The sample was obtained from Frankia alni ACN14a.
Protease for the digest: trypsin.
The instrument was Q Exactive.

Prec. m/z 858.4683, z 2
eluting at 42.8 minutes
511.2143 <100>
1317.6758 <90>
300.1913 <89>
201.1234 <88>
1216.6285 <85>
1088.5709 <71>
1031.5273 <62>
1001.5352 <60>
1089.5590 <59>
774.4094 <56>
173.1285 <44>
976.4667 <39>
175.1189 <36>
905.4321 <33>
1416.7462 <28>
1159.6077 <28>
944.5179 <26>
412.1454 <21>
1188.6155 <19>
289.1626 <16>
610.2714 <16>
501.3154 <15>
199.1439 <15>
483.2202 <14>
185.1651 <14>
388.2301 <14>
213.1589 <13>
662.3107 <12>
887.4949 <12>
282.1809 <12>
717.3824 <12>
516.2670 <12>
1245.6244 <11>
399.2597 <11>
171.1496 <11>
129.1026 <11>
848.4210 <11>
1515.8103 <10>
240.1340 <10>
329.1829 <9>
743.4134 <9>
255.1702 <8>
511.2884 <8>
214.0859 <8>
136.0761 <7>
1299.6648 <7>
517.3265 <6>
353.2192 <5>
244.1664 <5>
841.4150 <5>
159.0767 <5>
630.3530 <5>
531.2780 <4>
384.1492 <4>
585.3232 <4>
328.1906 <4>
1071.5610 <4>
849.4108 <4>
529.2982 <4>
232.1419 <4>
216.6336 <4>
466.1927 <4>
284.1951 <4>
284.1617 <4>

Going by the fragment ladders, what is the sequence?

The precursor at m/z 858.4683, charge 2+, has a neutral mass of 1714.922 Da.

y series, C-terminal residue first, counted from water plus a proton (19.018):
y1 175.1189: +156.1011 = R
y2 289.1626: +114.0437 = N
y3 388.2301: +99.0675 = V
y4 501.3154: +113.0853 = L/I
y5 630.3530: +129.0376 = E
y6 717.3824: +87.0294 = S
y7 774.4094: +57.0270 = G
y8 887.4949: +113.0855 = L/I
y9 944.5179: +57.0230 = G
y10 1001.5352: +57.0173 = G
y11 1088.5709: +87.0357 = S
y12 1159.6077: +71.0368 = A
y13 1216.6285: +57.0208 = G
y14 1317.6758: +101.0473 = T
y15 1416.7462: +99.0704 = V
y16 1515.8103: +99.0641 = V
Step from the last y ion to MH+: 200.12 = possibly L/I + S, or T + V (order not shown)

The b ions, taken from the N-terminus, build up from a proton (1.007):
b2 201.1234: +200.1161 = possibly L/I + S, or T + V (order not shown)
b3 300.1913: +99.0679 = V
b4 399.2597: +99.0684 = V

These singly charged ions give only part of the sequence: [gap 200.1161]VVTGASGGLGSELVNR. Any L could be I.

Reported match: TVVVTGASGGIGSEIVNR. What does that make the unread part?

- TV: calculated 200.116, observed 200.1161
Peptide mass: 1714.921 Da (calculated).

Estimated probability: 99%
Peak identities: 175.12 (y1) | 289.16 (y2) | 388.23 (y3) | 501.32 (y4) | 630.35 (y5) | 717.38 (y6) | 774.41 (y7) | 887.49 (y8) | 944.52 (y9) | 1001.54 (y10) | 1088.57 (y11) | 1159.61 (y12) | 1216.63 (y13) | 1317.68 (y14) | 1416.75 (y15) | 1515.81 (y16) | 201.12 (b2) | 300.19 (b3) | 399.26 (b4) | 1299.66 (y14-H2O) | 282.18 (b3-H2O) | 173.13 (a2) | 159.08 (int(TG)) | 171.15 (int(VV-CO)) | 185.17 (int(IV-CO)) | 199.14 (int(VV)) | 213.16 (int(IV)) | 329.18 (int(VTGA))